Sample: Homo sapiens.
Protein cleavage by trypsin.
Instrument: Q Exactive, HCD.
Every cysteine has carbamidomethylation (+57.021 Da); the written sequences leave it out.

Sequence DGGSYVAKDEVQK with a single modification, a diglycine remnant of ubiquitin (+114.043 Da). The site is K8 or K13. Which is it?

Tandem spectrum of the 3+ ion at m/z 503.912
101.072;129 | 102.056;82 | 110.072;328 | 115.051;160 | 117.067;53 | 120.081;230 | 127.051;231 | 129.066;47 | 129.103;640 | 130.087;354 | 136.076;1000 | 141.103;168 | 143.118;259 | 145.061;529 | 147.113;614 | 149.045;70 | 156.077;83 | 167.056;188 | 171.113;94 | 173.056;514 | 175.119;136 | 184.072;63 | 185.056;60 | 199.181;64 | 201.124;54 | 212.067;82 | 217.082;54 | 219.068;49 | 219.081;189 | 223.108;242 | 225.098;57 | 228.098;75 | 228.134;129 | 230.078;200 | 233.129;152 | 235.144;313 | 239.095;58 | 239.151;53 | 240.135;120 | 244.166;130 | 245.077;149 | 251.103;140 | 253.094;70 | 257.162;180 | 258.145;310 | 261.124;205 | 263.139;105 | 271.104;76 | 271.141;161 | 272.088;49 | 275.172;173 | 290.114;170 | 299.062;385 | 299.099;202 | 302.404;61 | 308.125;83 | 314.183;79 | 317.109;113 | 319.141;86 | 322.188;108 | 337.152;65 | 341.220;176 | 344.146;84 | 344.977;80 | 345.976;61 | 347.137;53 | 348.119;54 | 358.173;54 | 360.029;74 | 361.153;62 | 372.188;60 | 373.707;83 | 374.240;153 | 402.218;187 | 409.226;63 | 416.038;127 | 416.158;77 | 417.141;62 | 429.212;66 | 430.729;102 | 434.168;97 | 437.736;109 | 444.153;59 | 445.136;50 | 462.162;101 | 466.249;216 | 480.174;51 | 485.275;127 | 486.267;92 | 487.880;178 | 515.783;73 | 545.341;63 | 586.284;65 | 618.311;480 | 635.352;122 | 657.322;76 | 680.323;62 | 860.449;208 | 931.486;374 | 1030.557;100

It is K8, and not K13, that fits y1+ at 147.113, y2+ at 275.172 and y5+ at 618.311. Localized to K8: DGGSYVAK(gg)DEVQK.

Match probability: 0.99
Peak labels:
- Q immonium, 101.072
- E immonium, 102.056
- y1-H2O+, 129.103
- y1-NH3+, 130.087
- Y immonium, 136.076
- a2+, 145.061
- y1+, 147.113
- b2+, 173.056
- b3-H2O+, 212.067
- b3+, 230.078
- y2-H2O+, 257.162
- y2-NH3+, 258.145
- y2+, 275.172
- internal-GSY-H2O, 290.114
- b4-H2O+, 299.099
- internal-GSY, 308.125
- b4+, 317.109
- internal-DEV, 344.146
- y3+, 374.240
- internal-AK(gg)D, 429.212
- y6++, 430.729
- b5-H2O+, 462.162
- y7++, 466.249
- b5+, 480.174
- y4-H2O+, 485.275
- y8++, 515.783
- internal-K(gg)DEV, 586.284
- y5+, 618.311
- y6+, 860.449
- y7+, 931.486
- y8+, 1030.557